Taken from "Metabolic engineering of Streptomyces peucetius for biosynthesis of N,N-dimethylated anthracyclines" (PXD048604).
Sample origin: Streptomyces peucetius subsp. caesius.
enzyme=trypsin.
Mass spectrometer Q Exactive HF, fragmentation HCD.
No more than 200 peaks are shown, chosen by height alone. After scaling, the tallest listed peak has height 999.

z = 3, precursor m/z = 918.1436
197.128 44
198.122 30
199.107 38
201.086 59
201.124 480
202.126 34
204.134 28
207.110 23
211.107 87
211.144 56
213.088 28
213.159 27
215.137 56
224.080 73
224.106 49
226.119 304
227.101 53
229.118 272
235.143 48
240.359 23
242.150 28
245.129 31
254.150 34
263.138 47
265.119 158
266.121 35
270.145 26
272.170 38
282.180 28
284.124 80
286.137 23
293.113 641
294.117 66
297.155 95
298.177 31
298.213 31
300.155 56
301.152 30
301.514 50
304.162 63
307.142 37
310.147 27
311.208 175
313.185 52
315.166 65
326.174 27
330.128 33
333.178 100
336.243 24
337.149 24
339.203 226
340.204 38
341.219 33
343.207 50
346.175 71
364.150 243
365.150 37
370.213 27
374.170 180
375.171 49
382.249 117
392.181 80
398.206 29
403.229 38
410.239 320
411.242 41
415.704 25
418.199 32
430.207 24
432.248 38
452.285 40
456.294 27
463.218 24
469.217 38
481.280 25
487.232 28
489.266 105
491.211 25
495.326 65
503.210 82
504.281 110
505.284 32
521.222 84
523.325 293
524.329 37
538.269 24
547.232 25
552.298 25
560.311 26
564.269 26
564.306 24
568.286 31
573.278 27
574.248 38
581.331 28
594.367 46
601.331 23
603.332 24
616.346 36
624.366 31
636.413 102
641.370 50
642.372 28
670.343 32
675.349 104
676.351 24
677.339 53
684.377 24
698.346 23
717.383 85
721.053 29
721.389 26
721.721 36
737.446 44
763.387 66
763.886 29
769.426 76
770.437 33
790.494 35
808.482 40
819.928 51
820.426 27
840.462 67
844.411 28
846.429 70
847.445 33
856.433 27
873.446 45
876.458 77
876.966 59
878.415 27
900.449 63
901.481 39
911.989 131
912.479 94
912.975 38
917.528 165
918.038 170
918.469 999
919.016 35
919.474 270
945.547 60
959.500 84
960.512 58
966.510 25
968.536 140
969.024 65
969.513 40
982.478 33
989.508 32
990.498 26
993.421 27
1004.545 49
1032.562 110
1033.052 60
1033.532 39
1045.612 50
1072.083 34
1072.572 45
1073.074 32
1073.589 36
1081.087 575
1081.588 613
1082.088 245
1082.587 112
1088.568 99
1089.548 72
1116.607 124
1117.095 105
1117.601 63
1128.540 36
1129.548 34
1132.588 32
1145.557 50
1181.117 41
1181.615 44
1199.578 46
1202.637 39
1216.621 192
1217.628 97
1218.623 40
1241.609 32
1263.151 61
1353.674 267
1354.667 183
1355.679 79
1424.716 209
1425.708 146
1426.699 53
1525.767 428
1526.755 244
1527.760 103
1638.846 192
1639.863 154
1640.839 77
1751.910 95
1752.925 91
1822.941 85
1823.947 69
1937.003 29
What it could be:
  EVYEAPGAIALITAHQELENVTVER	firm
Monoisotopic mass: 2751.4079 Da | Bond coverage: 20 of 24 | From protein: Argininosuccinate synthase (argG, A0ABY6I5K6) | Location: 269-293 | Taxon: Streptomyces peucetius | Neutral mass: 2751.409 Da | Order taken from the database: E1-V2, G7-A8, N20-V21, E24-R25
Marked peaks: y2 (304.162), y3 (403.229), y4 (504.281), y6 (717.383), y7 (846.429), y8 (959.500), y9 (1088.568), y10 (1216.621), y11 (1353.674), y11++ (677.339), y12 (1424.716), y13 (1525.767), y13++ (763.387), y14 (1638.846), y14++ (819.928), y15 (1751.910), y15++ (876.458), y16 (1822.941), y16++ (911.989), y17++ (968.536), y19++ (1032.562), y20++ (1081.087), y21++ (1116.607), y22++ (1181.117), b2 (229.118), b3 (392.181), b4 (521.222), y10-NH3 (1199.578), y20-H2O++ (1072.083), b2-H2O (211.107), b3-H2O (374.170), b4-H2O (503.210), b5-H2O (574.248), a2 (201.124), precursor-NH3+++ (912.479), internal-IT-H2O (197.128), internal-EA (201.086), internal-IT (215.137), internal-APG (226.119), internal-VY-CO (235.143), internal-GAI (242.150), internal-VY (263.138), internal-YE-CO (265.119), internal-YE (293.113), internal-APGA (297.155), internal-IAL (298.213), internal-GAIA (313.185), internal-NVT (315.166), internal-PGAI (339.203), internal-YEA (364.150), internal-PGAIA (410.239), internal-VYEA (463.218), internal-PGAIAL (523.325), a2 M+1 (202.126), internal-YE-CO M+1 (266.121), internal-YE M+1 (294.117), internal-PGAI M+1 (340.204), internal-YEA M+1 (365.150), b3-H2O M+1 (375.171), internal-PGAIA M+1 (411.242), y4 M+1 (505.284), internal-PGAIAL M+1 (524.329), y13++ M+1 (763.886), y14++ M+1 (820.426), y15++ M+1 (876.966), y8 M+1 (960.512), y20++ M+1 (1081.588), y20++ M+2 (1082.088), y20++ M+3 (1082.587), y22++ M+1 (1181.615), y10 M+1 (1217.628), y10 M+2 (1218.623), y11 M+1 (1354.667), y11 M+2 (1355.679), y12 M+1 (1425.708), y12 M+2 (1426.699), y14 M+1 (1639.863), y15 M+1 (1752.925), y16 M+1 (1823.947)